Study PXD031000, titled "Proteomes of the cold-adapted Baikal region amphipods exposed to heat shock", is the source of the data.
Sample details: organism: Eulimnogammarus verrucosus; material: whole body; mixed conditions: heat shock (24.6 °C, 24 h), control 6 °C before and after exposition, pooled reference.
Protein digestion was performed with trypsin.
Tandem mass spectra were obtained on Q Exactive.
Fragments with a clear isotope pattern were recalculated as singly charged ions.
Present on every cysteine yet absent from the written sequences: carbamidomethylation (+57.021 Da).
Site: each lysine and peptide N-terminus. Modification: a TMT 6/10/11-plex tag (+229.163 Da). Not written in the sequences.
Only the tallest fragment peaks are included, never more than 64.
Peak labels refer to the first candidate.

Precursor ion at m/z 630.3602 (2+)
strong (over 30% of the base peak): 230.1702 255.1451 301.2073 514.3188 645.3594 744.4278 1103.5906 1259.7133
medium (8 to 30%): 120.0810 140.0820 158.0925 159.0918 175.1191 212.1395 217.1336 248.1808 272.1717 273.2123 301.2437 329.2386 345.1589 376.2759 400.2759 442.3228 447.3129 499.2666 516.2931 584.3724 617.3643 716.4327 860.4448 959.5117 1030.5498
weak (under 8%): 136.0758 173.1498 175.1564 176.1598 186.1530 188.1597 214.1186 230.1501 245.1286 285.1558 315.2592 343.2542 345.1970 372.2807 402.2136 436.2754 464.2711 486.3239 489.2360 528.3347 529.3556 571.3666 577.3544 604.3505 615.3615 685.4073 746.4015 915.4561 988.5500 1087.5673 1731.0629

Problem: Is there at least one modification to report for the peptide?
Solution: No, none.

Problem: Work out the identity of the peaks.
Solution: y1 +R at 175.1191, y2 +P at 272.1717, y4 +PF at 516.2931, y5 +V at 615.3615, y6 +M at 746.4015, y7 +N at 860.4448, y8 +V at 959.5117, b1 +A at 301.2073, b2 +V at 400.2759, b3 +N at 514.3188, b4 +M at 645.3594, b5 +V at 744.4278, b7 +PF at 988.5500, y1-NH3 at 158.0925, y2-NH3 at 255.1451, y3-NH3 at 402.2136, y4-NH3 at 499.2666, a1 at 273.2123, a2 at 372.2807, a3 at 486.3239, a4 at 617.3643, a5 at 716.4327, precursor at 1259.7133, int(VN) at 214.1186, int(PF-CO) at 217.1336, int(PF) at 245.1286, int(VNM) at 345.1589, immonium F at 120.0810, intact tag at 230.1702

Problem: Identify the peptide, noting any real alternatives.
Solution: AVNMVPFPR
Certainty: firm, 99%

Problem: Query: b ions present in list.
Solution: b1, b2, b3, b4, b5 and b7.

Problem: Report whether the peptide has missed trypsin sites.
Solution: Zero missed sites.

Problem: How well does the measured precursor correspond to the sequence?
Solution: That is an error of 0.0 ppm, since the calculated m/z is 630.3602.